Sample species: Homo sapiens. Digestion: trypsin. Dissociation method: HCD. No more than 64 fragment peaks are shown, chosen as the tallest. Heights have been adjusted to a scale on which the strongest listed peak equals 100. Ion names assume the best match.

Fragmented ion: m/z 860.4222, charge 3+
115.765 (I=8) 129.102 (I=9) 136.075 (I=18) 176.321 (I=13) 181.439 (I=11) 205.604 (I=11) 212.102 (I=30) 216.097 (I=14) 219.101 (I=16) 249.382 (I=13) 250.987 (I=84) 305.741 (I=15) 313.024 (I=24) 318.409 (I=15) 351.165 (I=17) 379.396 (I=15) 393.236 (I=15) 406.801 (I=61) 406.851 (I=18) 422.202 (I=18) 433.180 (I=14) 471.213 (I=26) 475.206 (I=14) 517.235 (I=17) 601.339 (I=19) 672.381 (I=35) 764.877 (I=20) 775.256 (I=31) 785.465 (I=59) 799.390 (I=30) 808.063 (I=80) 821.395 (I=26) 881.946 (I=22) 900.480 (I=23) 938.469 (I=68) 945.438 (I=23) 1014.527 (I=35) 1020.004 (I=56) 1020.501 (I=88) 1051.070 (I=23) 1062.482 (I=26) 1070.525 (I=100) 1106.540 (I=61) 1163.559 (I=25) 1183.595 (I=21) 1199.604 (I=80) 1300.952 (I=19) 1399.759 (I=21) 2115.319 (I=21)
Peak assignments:
601.339: y5
672.381: y6 +A
785.465: y7 +L
393.236: y7(2+)
900.480: y8 +D
1014.527: y9 +N
1199.604: y11 +NA
938.469: y17(2+)
1020.004: y18(2+) +Y
1070.525: y19(2+) +T
1163.559: y21(2+) +N(+0.98)A
799.390: y15-17(2+)
351.165: b4-18
422.202: b5-18
129.102: a2
216.097: internal SQ
136.075: immonium Y
1020.501: y18(2+) 13C
Interpretation: VGPN(+0.98)ATYNFSQSLNANDLANSRPK
Confidence: 65%
Close rivals: VGPNATYNFSQSLNANDLANSRPK picked at isotope +1, 10%; VGPNATYNFSQ(+0.98)SLNANDLANSRPK, 10%
Protein match: Melanoma-associated antigen D1 (MAGED1, Q9Y5V3)